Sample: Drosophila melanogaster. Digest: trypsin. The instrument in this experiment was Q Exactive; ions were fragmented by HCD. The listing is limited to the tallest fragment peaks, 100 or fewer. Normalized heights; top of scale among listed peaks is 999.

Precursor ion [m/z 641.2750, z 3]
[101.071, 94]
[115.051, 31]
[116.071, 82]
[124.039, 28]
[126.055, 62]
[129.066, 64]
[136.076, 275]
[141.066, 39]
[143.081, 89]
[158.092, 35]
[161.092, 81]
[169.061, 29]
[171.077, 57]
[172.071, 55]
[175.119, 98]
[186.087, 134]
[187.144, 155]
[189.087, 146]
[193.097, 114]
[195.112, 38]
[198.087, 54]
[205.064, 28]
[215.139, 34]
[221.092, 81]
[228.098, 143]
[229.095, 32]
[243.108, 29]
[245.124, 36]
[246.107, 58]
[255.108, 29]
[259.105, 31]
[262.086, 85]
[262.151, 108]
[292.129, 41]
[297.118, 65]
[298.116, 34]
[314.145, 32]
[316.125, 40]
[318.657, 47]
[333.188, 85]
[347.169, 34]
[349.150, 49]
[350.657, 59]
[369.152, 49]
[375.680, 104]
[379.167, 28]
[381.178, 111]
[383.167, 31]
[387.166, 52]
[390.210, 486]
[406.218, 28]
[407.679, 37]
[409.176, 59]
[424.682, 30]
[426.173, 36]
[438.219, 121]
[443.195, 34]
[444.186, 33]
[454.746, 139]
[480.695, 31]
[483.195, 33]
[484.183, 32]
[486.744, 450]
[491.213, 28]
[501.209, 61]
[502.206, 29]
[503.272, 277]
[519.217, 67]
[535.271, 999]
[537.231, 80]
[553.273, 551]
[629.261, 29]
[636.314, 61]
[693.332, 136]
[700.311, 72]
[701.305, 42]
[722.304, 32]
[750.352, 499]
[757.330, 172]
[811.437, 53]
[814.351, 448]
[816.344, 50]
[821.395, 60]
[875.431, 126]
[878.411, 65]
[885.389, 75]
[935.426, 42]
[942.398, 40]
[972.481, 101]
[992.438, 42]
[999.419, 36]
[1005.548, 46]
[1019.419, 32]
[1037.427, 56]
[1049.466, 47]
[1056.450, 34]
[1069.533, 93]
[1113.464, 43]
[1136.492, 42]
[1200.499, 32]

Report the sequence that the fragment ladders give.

The precursor appears at m/z 641.2750 with charge 3+; its neutral mass is 1920.803 Da.

y ions read from the C-terminal end; the starting point is water plus a proton (19.018):
y1 175.119: +156.101 = R
y2 262.151: +87.032 = S
y3 333.188: +71.037 = A
y4 390.210: +57.022 = G
y5 553.273: +163.063 = Y
y6 700.311: +147.038 = M(+15.99)
y7 757.330: +57.019 = G
y8 814.351: +57.021 = G
y9 885.389: +71.038 = A
y10 942.398: +57.009 = G
y11 999.419: +57.021 = G
y12 1056.450: +57.031 = G
y13 1113.464: +57.014 = G
y14 1200.499: +87.035 = S
Beyond the last y ion, up to the whole peptide (MH+): 721.31 = an unassigned stretch

Reading the b ions from the N-terminus, with a proton (1.007) as the start:
b2 189.087: +188.080 = maybe G + M, or S + T; order not shown
b3 246.107: +57.020 = G
b4 409.176: +163.069 = Y
b5 537.231: +128.055 = Q
b7 722.304: +185.073 = maybe A + N, or G + Q; order not shown
b 1037.427: +315.123 = maybe E + W; order not shown

What the steps support is <188.080>GYQ<185.073>SGGGGAGGM(+15.99)YGASR; they leave the rest open.

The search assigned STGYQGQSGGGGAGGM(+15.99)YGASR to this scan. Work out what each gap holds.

188.080 = ST (calculated 188.080)
185.073 = GQ (calculated 185.080)
The peptide's calculated mass is 1920.802 Da.

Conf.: very high, 99%
What each peak is: {"101.071": "imm. Q", "115.051": "int(GG)", "129.066": "int(GA)", "136.076": "imm. Y", "158.092": "y1-NH3", "161.092": "a2", "171.077": "b2-H2O", "172.071": "int(GGG)", "175.119": "y1", "186.087": "int(QG)", "189.087": "b2", "193.097": "int(GY-CO)", "205.064": "int(GM(+15.99))", "221.092": "int(GY)", "228.098": "b3-H2O", "229.095": "int(GGGG)", "243.108": "int(GGGA)", "245.124": "y2-NH3", "246.107": "b3", "259.105": "int(SGGG)", "262.086": "int(GGM(+15.99))", "262.151": "y2", "292.129": "int(YQ)", "314.145": "int(QGQ)", "318.657": "y6-CH4SO²⁺", "333.188": "y3", "347.169": "y7-CH4SO²⁺", "349.150": "int(GYQ)", "350.657": "y6²⁺", "375.680": "y8-CH4SO²⁺", "379.167": "y7²⁺", "381.178": "a4", "390.210": "y4", "407.679": "y8²⁺", "409.176": "b4", "443.195": "y9²⁺", "491.213": "y11-H2O²⁺", "519.217": "b5-H2O", "537.231": "b5", "553.273": "y5", "636.314": "y6-CH4SO", "693.332": "y7-CH4SO", "700.311": "y6", "722.304": "b7", "750.352": "y8-CH4SO", "757.330": "y7", "814.351": "y8", "821.395": "y9-CH4SO", "878.411": "y10-CH4SO", "885.389": "y9", "935.426": "y11-CH4SO", "942.398": "y10", "999.419": "y11", "1019.419": "b12-H2O", "1037.427": "b12", "1056.450": "y12", "1113.464": "y13", "1200.499": "y14"}